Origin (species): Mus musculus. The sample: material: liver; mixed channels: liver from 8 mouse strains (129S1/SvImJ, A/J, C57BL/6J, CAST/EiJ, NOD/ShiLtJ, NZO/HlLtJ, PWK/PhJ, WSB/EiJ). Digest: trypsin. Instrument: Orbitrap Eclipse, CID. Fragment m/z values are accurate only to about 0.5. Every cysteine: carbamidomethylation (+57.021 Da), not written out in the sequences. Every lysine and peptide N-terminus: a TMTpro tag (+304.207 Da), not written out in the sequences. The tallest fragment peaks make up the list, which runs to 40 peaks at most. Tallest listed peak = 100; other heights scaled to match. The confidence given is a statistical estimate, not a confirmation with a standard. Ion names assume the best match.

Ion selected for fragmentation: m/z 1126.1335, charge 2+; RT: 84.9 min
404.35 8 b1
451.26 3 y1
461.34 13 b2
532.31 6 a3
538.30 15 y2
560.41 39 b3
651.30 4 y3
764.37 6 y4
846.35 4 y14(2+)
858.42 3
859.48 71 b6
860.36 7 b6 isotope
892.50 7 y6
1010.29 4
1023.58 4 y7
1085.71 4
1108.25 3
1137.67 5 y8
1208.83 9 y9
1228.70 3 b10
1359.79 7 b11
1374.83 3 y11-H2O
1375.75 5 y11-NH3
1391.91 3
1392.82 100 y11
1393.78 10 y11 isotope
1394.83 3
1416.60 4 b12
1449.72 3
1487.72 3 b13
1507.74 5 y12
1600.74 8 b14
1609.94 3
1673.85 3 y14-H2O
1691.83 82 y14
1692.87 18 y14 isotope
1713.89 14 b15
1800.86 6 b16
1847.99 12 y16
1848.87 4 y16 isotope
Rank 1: VGVPSDPSANMGALISK
Confidence: very strong, 99%
Other candidates: none close
Modifications: only the fixed ones
Elemental formula: C86[13C]14H169N21[15N]4O30S
Theoretical neutral mass: 2250.2539 Da
Share of listed intensity explained: 95%
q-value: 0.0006
From protein: 2-aminomuconic semialdehyde dehydrogenase (Aldh8a1, Q8BH00)
Species: Mus musculus
Measured neutral mass: 2250.252 Da